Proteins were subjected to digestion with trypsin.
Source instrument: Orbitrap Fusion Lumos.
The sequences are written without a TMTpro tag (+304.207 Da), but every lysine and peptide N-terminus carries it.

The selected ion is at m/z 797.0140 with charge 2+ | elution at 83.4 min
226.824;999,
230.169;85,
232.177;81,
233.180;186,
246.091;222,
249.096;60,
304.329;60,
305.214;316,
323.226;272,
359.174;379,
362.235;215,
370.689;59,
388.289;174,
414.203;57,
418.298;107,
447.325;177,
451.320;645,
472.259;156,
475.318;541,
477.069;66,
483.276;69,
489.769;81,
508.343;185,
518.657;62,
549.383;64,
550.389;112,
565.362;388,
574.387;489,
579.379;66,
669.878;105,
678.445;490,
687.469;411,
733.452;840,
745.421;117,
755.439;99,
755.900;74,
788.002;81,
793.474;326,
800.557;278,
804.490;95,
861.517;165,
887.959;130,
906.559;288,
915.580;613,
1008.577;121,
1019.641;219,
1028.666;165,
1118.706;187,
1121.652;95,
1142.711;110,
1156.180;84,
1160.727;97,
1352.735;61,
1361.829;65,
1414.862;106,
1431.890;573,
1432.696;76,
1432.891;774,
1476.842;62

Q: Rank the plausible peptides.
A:
  GIVLLDINK [high, 99%]

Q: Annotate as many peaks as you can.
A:
305.214 tag ion
362.235 b1
447.325 a2
451.320 y1
475.318 b2
565.362 y2
574.387 b3
678.445 y3
687.469 b4
788.002 precursor-H2O^2+
793.474 y4
800.557 b5
906.559 y5
915.580 b6
1019.641 y6
1028.666 b7
1118.706 y7
1142.711 b8

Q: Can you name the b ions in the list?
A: b1, b2, b3, b4, b5, b6, b7 and b8.

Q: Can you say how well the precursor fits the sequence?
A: Since the calculated m/z is 797.0152, the error works out to -1.5 ppm.